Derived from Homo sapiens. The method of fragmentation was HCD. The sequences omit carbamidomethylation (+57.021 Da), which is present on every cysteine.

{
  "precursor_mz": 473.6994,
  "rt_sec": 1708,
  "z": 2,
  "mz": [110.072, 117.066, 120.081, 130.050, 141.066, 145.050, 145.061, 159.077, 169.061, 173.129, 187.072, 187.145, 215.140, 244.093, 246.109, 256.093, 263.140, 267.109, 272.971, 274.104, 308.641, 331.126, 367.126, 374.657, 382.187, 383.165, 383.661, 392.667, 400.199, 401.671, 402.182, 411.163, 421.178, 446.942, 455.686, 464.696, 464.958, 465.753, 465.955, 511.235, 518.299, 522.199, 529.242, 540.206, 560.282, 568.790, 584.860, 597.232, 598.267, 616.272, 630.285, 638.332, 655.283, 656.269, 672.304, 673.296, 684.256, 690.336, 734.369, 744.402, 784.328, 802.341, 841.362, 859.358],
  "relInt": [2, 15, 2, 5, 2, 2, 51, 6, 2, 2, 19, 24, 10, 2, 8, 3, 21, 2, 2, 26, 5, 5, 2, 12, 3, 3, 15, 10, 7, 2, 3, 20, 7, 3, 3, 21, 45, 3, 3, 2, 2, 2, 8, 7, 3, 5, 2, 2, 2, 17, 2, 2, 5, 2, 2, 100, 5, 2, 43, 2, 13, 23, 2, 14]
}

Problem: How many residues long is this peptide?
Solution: It contains 9 residues.

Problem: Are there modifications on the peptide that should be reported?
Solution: Yes. On the peptide: deamidation on Q6.

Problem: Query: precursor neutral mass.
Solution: From (m/z − 1.00728) × 2 we get 945.384 Da.

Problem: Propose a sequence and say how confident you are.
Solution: SGEGSQ(deam)HPF
How sure: confident, 99%

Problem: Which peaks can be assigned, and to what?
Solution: H immonium (110.072), a2 (117.066), F immonium (120.081), b2 (145.061), int GE-CO (159.077), int GE-H2O (169.061), int GE (187.072), int GEG (244.093), a3 (246.109), b3-H2O (256.093), y2 (263.140), int Q(deam)H (267.109), b3 (274.104), y5²⁺ (308.641), b4 (331.126), y3-H2O (382.187), y7-H2O²⁺ (392.667), y3 (400.199), y7²⁺ (401.671), int GSQ(deam)H (411.163), y8-H2O²⁺ (421.178), precursor-H2O²⁺ (464.696), y4-H2O (511.235), y4 (529.242), y5-H2O (598.267), y5 (616.272), y6-H2O (655.283), y6-NH3 (656.269), y6 (673.296), b7 (684.256), y7-H2O (784.328), y7 (802.341), y8 (859.358)

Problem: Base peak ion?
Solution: Peak at m/z 673.296, assigned y6: the last 6 residues (GSQHPF), charge 1+.

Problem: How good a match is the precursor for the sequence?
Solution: Calculated m/z: 473.6987; error: +1.5 ppm.